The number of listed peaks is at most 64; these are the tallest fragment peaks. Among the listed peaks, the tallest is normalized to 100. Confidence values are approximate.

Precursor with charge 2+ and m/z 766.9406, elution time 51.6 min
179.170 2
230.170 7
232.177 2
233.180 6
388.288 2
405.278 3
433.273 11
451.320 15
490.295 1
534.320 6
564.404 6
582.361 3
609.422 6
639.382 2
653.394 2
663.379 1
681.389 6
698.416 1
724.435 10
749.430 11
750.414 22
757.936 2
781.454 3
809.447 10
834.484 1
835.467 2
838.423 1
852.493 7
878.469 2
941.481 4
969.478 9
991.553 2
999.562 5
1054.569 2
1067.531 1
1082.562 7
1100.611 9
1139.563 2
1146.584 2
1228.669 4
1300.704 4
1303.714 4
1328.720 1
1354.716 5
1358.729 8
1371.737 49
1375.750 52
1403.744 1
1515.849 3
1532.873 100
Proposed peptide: (+304.21)-QTFQC(+57.02)LK(+304.21)
ID confidence: firm
Precursor mass error: -0.7 ppm
Intensity explained: 52%
Bonds covered: 6 of 6
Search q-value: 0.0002
Protein match: Leucine--tRNA ligase, cytoplasmic (Lars1, Q5PPJ6)
Position in protein: 544-550
Precursor neutral mass: 1531.867 Da
Matched peaks: {"precursor": 1532.873, "y1": 451.320, "b1": 433.273, "b4": 809.447, "y3": 724.435, "y6": 1100.611, "b5": 969.478, "b6": 1082.562, "y4": 852.493, "b3": 681.389, "y2": 564.404, "b2": 534.320, "y5": 999.562, "a5": 941.481, "a1": 405.278, "a4": 781.454, "y4-NH3": 835.467, "a3": 653.394, "a6": 1054.569, "precursor-H2O 2+": 757.936, "y4-H2O": 834.484, "b3-H2O": 663.379}

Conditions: The sample was taken from Rattus norvegicus. The sample: material: hippocampus; time: aged (70 weeks old at start); tmt mix: ethanol gavage and water gavage rats; fraction: 12. The digesting enzyme was trypsin. Mass spectrometer: Q Exactive HF.